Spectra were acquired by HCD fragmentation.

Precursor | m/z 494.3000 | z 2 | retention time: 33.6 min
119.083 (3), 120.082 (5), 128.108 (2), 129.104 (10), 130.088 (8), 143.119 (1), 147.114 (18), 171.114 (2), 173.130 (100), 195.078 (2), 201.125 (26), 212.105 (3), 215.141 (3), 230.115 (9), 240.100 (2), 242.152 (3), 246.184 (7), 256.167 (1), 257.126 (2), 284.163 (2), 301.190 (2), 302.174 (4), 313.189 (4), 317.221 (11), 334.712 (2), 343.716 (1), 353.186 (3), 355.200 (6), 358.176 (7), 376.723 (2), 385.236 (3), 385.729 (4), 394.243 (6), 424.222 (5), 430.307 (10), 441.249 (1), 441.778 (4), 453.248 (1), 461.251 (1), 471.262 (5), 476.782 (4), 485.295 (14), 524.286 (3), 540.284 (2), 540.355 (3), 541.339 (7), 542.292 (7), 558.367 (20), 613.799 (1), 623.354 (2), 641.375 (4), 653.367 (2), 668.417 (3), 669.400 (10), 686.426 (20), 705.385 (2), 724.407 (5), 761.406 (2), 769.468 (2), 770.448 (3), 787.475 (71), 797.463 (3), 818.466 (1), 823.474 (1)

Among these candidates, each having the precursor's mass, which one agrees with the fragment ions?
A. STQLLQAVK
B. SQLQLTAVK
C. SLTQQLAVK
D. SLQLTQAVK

Result: C, SLTQQLAVK. Compare the matched b and y ions: 4 for A, 3 for B, 11 for C and 6 for D.

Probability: 99%
Annotation:
| m/z | ion |
|---|---|
| 147.11 | y1 |
| 246.18 | y2 |
| 317.22 | y3 |
| 430.31 | y4 |
| 558.37 | y5 |
| 686.43 | y6 |
| 343.72 | y6++ |
| 787.48 | y7 |
| 394.24 | y7++ |
| 201.13 | b2 |
| 302.17 | b3 |
| 129.10 | y1-H2O |
| 130.09 | y1-NH3 |
| 541.34 | y5-NH3 |
| 669.40 | y6-NH3 |
| 769.47 | y7-H2O |
| 770.45 | y7-NH3 |
| 385.24 | y7-H2O++ |
| 385.73 | y7-NH3++ |
| 441.78 | y8-H2O++ |
| 284.16 | b3-H2O |
| 540.28 | b5-H2O |
| 653.37 | b6-H2O |
| 724.41 | b7-H2O |
| 823.47 | b8-H2O |
| 173.13 | a2 |
| 485.30 | p-H2O++ |
| 143.12 | internal AV-CO |
| 171.11 | internal AV |
| 212.11 | internal TQ-H2O |
| 215.14 | internal LT |
| 230.12 | internal TQ |
| 242.15 | internal QL |
| 257.13 | internal QQ |
| 313.19 | internal QLA |
| 358.18 | internal TQQ |
| 441.25 | internal QQLA |
| 471.26 | internal LTQQ |